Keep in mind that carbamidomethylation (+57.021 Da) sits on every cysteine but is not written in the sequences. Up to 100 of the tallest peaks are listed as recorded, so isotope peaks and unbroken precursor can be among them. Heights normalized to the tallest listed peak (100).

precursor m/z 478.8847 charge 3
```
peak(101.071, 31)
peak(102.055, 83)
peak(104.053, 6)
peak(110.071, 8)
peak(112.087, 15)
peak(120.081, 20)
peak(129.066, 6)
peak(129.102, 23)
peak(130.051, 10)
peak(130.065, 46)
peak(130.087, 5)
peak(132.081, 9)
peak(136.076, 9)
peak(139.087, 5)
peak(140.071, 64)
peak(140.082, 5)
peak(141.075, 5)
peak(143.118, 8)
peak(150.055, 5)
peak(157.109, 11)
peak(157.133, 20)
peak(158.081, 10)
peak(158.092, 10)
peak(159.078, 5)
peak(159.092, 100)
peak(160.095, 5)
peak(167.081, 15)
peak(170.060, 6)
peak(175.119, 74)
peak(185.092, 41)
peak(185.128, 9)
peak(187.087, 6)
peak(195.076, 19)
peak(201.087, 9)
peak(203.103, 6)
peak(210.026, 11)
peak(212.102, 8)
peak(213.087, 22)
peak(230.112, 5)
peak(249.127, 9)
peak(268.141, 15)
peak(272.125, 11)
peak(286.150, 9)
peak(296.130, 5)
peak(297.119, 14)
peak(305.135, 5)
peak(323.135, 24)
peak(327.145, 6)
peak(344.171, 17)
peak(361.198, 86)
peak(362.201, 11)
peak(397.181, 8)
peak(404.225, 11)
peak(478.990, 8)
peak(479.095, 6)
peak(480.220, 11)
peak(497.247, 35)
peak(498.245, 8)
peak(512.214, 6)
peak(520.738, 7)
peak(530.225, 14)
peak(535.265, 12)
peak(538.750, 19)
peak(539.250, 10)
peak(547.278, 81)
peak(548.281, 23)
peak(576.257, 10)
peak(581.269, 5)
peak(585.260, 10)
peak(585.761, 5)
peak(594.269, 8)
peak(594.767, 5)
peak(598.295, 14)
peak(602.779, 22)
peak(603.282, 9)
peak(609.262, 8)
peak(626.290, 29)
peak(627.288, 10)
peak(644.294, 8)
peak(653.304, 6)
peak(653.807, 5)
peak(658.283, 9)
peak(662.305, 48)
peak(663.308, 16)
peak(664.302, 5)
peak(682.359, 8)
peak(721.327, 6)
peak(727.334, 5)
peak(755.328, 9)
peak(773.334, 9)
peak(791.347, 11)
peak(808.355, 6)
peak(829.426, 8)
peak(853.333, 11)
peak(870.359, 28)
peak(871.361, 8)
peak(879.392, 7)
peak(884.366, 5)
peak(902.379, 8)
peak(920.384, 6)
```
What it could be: {"ETQREEDWWR": 0.99}
Mods: none | Molecular formula: C62H87N19O21 | Theoretical neutral mass: 1433.6324 Da | Precursor mass error: -0.1 ppm | Share of listed intensity explained: 58% | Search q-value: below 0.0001 | Protein match: Large ribosomal subunit protein mL43 (LtaPh_3120200, A0A640KQ43) | Species: Leishmania tarentolae | Precursor neutral mass: 1433.632 Da | Order not shown by the fragments: none
Peak annotations: 175.12: y1; 361.20: y2; 547.28: y3; 662.31: y4; 791.35: y5; 920.38: y6; 538.75: y7(2+); 602.78: y8(2+); 653.30: y9(2+); 644.29: b5; 773.33: b6; 157.11: y1-H2O; 158.09: y1-NH3; 344.17: y2-NH3; 902.38: y6-H2O; 594.27: y8-NH3(2+); 213.09: b2-H2O; 497.25: b4-H2O; 249.13: b4-H2O(2+); 626.29: b5-H2O; 755.33: b6-H2O; 870.36: b7-H2O; 102.06: a1; 203.10: a2; 212.10: int. TQ-H2O; 230.11: int. TQ; 268.14: int. RE-H2O; 286.15: int. RE; 101.07: imm. Q; 112.09: imm. R-NH3; 159.09: imm. W; 160.10: imm. W M+1; 362.20: y2 M+1; 539.25: y7(2+) M+1; 548.28: y3 M+1; 594.77: y8-NH3(2+) M+1; 603.28: y8(2+) M+1; 627.29: b5-H2O M+1; 653.81: y9(2+) M+1; 663.31: y4 M+1; 871.36: b7-H2O M+1

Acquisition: The study's record names Leishmania tarentolae and Trypanosoma cruzi cruzi. Cryo-EM study of mitoribosomes purified from the kinetoplastid parasites Leishmania tarentolae and Trypanosoma cruzi. Proteomics of the purified mitoribosome samples identifies their protein composition. The two species are analysed separately, without a treatment comparison. Enzyme: trypsin. How were the spectra acquired? On Q Exactive, using HCD.